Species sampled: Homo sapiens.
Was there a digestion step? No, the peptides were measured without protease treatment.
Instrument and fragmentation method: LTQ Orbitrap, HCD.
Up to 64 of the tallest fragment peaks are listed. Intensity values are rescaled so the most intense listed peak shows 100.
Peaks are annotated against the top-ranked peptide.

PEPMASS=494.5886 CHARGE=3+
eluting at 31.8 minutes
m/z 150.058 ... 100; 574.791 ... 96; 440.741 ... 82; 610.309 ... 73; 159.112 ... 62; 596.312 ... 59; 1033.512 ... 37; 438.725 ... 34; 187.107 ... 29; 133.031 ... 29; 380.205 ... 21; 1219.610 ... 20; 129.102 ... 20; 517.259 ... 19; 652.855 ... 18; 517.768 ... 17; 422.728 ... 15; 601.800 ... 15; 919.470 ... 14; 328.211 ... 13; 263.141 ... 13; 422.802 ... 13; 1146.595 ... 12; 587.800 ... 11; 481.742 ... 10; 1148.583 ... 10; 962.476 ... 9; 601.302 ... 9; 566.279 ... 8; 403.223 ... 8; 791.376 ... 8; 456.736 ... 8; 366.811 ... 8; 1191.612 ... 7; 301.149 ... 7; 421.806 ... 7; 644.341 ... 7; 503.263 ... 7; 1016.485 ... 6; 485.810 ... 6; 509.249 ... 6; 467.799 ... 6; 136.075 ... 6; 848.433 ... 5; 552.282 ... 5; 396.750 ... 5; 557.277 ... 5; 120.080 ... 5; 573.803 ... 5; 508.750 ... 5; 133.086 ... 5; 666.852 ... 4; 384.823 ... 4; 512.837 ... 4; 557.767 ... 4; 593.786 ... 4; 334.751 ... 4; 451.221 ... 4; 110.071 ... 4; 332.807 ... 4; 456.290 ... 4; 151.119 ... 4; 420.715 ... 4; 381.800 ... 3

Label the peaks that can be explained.
150.058 [y1+]; 263.141 [y2+]; 187.107 [b2+]; 301.149 [b3+]; 517.768 [b10++]; 1148.583 [b11+]; 574.791 [b11++]; 1219.610 [b12+]; 610.309 [b12++]; 666.852 [b13++]; 566.279 [b11-NH3++]; 601.302 [b12-H2O++]; 601.800 [b12-NH3++]; 159.112 [a2+]; 1191.612 [a12+]; 136.075 [Y immonium]

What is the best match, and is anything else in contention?
SVNKYRGTAGNALM
Probability: 99%
Other contenders: none close

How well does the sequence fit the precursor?
The deviation from the calculated m/z of 494.5892 is -1.1 ppm.

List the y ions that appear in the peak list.
y1 and y2.

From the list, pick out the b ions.
b2, b3, b10, b11, b12 and b13.